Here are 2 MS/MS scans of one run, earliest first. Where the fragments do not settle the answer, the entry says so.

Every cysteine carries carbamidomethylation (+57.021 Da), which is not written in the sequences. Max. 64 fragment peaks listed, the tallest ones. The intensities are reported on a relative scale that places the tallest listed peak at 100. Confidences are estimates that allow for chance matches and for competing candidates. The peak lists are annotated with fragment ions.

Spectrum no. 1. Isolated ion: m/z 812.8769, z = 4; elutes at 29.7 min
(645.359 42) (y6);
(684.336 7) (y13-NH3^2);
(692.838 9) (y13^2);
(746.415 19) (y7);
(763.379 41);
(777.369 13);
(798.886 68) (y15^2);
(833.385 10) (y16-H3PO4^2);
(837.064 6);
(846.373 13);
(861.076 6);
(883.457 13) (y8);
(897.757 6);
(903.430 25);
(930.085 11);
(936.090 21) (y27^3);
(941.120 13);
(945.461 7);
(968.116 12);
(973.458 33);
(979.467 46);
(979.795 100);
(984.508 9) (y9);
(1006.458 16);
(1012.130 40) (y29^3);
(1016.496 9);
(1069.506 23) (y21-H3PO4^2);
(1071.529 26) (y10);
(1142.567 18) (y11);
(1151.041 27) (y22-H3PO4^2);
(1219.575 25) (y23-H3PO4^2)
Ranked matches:
- TIDLGAAAHYTGDKAS(+79.97)PDQNASTHTPQSSVK	likely
- TIDLGAAAHYT(+79.97)GDKASPDQNASTHTPQSSVK	unlikely

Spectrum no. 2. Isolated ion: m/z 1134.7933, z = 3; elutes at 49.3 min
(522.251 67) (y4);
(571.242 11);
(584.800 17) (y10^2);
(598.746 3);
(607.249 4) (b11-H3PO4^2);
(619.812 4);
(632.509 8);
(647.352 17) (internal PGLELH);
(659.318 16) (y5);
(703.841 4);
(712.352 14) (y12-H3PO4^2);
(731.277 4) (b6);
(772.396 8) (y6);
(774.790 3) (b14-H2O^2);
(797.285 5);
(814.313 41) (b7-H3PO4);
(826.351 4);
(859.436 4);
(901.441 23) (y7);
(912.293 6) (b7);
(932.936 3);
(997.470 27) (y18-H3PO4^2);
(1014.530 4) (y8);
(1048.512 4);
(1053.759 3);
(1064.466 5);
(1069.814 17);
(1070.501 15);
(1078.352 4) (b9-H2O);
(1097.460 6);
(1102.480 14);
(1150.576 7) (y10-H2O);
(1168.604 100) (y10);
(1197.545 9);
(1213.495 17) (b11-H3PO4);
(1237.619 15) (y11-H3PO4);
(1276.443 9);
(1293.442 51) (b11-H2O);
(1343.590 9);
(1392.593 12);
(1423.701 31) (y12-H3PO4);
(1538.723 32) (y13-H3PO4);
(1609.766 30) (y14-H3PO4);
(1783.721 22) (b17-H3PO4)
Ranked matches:
- CDDSPRT(+79.97)PSNTPSAEADWS(+79.97)PGLELHPDYK	likely
- CDDS(+79.97)PRTPSNTPSAEADWS(+79.97)PGLELHPDYK	unlikely

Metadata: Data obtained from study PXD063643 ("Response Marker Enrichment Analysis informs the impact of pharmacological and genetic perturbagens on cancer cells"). The sample comes from Homo sapiens. The sample: strain: MV4-11; material: acute myeloid leukaemia cell line cells; health: acute myeloid leukaemia; treatment: cytarabine; dose: 2 µM; time: 2 h; extract: phosphopeptide enrichment (TiO2). Cleavage enzyme: trypsin. The data come from Q Exactive.